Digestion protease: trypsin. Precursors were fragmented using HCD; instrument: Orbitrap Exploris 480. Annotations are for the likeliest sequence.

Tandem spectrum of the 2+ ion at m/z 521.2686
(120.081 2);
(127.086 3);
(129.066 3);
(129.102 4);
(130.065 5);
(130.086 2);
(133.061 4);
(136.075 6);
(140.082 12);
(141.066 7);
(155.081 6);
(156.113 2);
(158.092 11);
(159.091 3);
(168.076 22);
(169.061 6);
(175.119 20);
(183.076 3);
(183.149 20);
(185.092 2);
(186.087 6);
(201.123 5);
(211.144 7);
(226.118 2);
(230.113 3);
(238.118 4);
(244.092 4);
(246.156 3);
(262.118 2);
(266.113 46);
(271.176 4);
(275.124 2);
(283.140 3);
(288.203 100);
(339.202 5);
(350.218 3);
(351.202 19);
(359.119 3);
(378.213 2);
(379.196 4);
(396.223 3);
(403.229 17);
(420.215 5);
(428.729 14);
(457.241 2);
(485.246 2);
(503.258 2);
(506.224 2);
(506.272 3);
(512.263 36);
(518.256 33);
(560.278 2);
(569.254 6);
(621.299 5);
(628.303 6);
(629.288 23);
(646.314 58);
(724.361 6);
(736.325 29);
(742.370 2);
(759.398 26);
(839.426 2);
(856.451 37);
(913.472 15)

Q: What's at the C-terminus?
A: Arginine (R)

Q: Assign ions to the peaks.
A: 175.119 [y1] | 288.203 [y2] | 403.229 [y3] | 518.256 [y4] | 646.314 [y5] | 759.398 [y6] | 856.451 [y7] | 428.729 [y7 2+] | 913.472 [y8] | 457.241 [y8 2+] | 186.087 [b2] | 283.140 [b3] | 396.223 [b4] | 271.176 [y2-NH3] | 628.303 [y5-H2O] | 629.288 [y5-NH3] | 742.370 [y6-NH3] | 839.426 [y7-NH3] | 420.215 [y7-NH3 2+] | 168.076 [b2-H2O] | 169.061 [b2-NH3] | 266.113 [b3-NH3] | 378.213 [b4-H2O] | 379.196 [b4-NH3] | 506.272 [b5-H2O] | 621.299 [b6-H2O] | 736.325 [b7-H2O] | 158.092 [a2] | 512.263 [precursor-H2O 2+] | 127.086 [internal-GP-CO] | 155.081 [internal-GP] | 183.149 [internal-PL-CO] | 211.144 [internal-PL] | 244.092 [internal-QD] | 339.202 [internal-PLQ] | 359.119 [internal-QDD] | 569.254 [internal-PLQDD]

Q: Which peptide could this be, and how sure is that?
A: QGPLQDDLR (confidence 99%)